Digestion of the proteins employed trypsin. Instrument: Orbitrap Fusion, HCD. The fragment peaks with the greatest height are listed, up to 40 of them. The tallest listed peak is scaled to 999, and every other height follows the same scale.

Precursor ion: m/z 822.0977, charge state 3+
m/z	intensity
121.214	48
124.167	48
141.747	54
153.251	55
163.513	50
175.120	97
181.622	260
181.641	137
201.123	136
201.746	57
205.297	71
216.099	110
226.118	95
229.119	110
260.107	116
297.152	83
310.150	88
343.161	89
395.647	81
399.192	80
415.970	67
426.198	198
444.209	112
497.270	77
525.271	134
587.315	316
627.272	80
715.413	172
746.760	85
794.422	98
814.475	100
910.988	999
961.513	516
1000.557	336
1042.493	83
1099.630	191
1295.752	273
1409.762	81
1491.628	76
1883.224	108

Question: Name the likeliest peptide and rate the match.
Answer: VENTVTPQADNPVVWVKPVTDR
Confidence: 0.99

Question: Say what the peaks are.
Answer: y1 = 175.120 | y5 = 587.315 | y6 = 715.413 | y7 = 814.475 | y8 = 1000.557 | y9 = 1099.630 | y11 = 1295.752 | y16++ = 910.988 | y17++ = 961.513 | b2 = 229.119 | b3 = 343.161 | b4 = 444.209 | b4-H2O = 426.198 | b5-H2O = 525.271 | a2 = 201.123 | internal NT = 216.099 | internal PQ = 226.118

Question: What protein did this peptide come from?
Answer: AT4g34920/F11I11_160 (T11I11.160, Q9SW43), residues 248 to 269; the same sequence is also encoded elsewhere (other genes: 2).

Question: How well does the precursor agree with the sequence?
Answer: The calculated m/z equals 822.0992; accordingly, the error equals -1.8 ppm.